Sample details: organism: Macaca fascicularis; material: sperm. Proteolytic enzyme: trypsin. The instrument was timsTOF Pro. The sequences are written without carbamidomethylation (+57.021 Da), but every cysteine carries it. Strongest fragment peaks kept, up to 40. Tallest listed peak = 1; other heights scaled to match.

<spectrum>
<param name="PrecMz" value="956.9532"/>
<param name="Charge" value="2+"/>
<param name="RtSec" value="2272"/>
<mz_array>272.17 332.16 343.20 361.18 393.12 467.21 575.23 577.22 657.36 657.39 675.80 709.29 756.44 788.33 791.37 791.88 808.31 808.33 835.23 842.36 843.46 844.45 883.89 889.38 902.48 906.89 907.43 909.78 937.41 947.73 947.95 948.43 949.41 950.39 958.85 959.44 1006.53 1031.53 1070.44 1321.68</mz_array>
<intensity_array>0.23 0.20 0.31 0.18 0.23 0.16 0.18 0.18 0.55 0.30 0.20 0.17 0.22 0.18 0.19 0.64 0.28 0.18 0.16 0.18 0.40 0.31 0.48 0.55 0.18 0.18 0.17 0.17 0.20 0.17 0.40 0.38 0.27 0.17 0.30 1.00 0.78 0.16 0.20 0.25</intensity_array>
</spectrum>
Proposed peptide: TMVTCGGTVYSVGGSIAPR
Reliability: 90%
Modified residues: only the fixed ones
Elemental formula: C80H133N23O27S2
Error: -13.8 ppm
Explained intensity: 41%
Specificity: one end was not made by the enzyme
Stretches of unproven order: T1-V3, T4-T8, G13-I16, P18-R19
Annotated peaks:
y2+	272.17
b3+	332.16
y3+	343.20
b5-H2O+	575.23
y7+	657.36
y8+	756.44
y16++	791.37
b8+	808.33
y9+	843.46
b9-H2O+	889.38
p-H2O++	947.95
p-NH3++	948.43
y10+	1006.53
b10+	1070.44